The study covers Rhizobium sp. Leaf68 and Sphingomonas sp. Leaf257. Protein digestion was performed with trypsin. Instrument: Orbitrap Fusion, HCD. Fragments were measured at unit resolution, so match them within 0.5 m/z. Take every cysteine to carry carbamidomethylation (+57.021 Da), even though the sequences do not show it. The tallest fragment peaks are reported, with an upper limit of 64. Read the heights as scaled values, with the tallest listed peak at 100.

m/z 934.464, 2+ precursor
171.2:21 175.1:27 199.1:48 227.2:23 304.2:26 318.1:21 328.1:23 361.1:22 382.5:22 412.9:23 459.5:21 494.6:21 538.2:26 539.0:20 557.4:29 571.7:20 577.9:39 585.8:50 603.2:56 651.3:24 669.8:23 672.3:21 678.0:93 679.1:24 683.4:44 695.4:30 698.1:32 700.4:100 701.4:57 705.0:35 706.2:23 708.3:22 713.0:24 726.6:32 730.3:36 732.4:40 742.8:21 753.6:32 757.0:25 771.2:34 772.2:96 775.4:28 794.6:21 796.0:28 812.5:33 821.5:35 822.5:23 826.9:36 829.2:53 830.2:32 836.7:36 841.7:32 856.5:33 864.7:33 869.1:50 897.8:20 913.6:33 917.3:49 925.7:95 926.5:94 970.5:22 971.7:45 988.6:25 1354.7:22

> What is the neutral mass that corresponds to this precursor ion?
1866.913 Da, found by subtracting 1.00728 from the m/z and multiplying the difference by 2.

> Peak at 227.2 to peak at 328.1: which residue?
With a residue mass of 101.0, threonine (T) matches the gap of 100.9.

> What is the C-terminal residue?
Arginine, R.

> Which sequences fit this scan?
IITADHGFNAQPNQWR
Reliability: 0.99

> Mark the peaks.
175.1 -> y1 | 361.1 -> y2 | 603.2 -> y4 | 700.4 -> y5 | 1354.7 -> y11 | 678.0 -> y11²⁺ | 771.2 -> y13²⁺ | 821.5 -> y14²⁺ | 227.2 -> b2 | 328.1 -> b3 | 651.3 -> b6 | 708.3 -> b7 | 199.1 -> a2 | 925.7 -> parent-H2O²⁺ | 701.4 -> y5 M+1

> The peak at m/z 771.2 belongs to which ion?
The annotation at m/z 771.2 is y13²⁺, which stands for the last 13 residues (ADHGFNAQPNQWR), charge 2+.

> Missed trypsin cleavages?
No, none.

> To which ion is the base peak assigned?
m/z 700.4 represents y5, namely the last 5 residues (PNQWR), charge 1+.